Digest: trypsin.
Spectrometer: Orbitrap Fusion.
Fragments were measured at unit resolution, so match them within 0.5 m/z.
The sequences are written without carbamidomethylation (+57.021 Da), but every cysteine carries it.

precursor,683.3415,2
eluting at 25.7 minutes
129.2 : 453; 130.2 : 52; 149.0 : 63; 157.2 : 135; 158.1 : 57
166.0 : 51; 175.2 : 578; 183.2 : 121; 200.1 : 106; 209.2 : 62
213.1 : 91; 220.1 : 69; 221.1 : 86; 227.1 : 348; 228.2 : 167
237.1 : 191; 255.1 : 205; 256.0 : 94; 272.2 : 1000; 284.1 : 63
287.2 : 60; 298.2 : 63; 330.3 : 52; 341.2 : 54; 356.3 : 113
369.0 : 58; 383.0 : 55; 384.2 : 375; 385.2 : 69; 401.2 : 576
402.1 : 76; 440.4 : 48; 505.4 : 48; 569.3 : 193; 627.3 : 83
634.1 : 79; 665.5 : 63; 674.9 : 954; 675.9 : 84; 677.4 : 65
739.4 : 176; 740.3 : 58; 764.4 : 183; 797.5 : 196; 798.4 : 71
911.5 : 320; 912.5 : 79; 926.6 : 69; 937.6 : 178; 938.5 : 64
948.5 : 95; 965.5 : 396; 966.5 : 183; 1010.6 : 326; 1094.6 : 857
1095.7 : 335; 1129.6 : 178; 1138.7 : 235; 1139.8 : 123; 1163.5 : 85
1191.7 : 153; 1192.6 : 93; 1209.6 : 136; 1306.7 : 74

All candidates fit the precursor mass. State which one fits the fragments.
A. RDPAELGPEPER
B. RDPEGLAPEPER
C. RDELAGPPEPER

RDPAELGPEPER (A).

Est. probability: 0.99
Interpreted peaks: 129.2 = a1 | 157.2 = y1-H2O | 175.2 = y1 | 255.1 = b2-NH3 | 272.2 = b2 | 287.2 = y2-NH3 | 341.2 = a3 | 384.2 = y3-NH3 | 385.2 = y3-NH3 isotope | 401.2 = y3 | 402.1 = y3 isotope | 440.4 = b4 | 569.3 = b5 | 627.3 = y5 | 665.5 = b6-NH3 | 739.4 = b7 | 740.3 = b7 isotope | 797.5 = y7 | 798.4 = y7 isotope | 926.6 = y8 | 937.6 = a9 | 948.5 = b9-NH3 | 965.5 = b9 | 966.5 = b9 isotope | 1094.6 = y10 | 1095.7 = y10 isotope | 1191.7 = b11 | 1209.6 = y11